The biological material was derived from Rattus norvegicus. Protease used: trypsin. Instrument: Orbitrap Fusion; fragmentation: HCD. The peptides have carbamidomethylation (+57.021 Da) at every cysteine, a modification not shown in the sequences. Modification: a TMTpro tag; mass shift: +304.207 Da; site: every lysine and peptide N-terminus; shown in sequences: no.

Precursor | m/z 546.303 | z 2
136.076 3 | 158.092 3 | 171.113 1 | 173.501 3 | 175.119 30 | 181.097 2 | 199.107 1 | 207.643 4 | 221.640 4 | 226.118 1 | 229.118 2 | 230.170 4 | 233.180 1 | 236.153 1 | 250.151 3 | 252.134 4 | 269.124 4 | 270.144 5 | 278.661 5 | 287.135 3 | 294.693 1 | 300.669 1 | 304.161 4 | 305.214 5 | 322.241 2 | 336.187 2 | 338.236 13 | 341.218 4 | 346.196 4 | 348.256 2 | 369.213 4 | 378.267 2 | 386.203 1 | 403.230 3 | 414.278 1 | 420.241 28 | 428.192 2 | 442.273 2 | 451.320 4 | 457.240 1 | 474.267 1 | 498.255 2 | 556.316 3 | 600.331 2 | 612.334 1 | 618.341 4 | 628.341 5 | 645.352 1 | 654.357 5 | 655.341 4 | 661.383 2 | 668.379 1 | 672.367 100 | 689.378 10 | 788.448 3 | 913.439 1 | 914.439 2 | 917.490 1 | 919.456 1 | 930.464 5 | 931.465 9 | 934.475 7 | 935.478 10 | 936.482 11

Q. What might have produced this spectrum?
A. DPTAVER [almost certain]

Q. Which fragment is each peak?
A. 175.119 = y1 | 304.161 = y2 | 403.230 = y3 | 474.267 = y4 | 672.367 = y6 | 420.241 = b1 | 618.341 = b3 | 689.378 = b4 | 788.448 = b5 | 917.490 = b6 | 158.092 = y1-NH3 | 287.135 = y2-NH3 | 386.203 = y3-NH3 | 457.240 = y4-NH3 | 654.357 = y6-H2O | 655.341 = y6-NH3 | 600.331 = b3-H2O | 661.383 = a4 | 171.113 = int. AV | 181.097 = int. PT-H2O | 199.107 = int. PT | 229.118 = int. VE | 252.134 = int. PTA-H2O | 270.144 = int. PTA | 369.213 = int. PTAV | 498.255 = int. PTAVE | 305.214 = whole tag

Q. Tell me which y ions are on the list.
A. y1, y2, y3, y4 and y6.

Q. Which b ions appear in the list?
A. b1, b3, b4, b5 and b6.

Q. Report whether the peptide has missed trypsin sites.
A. No missed cleavages.

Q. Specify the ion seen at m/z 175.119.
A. m/z 175.119 is labelled y1, which refers to the last residue (R), charge 1+.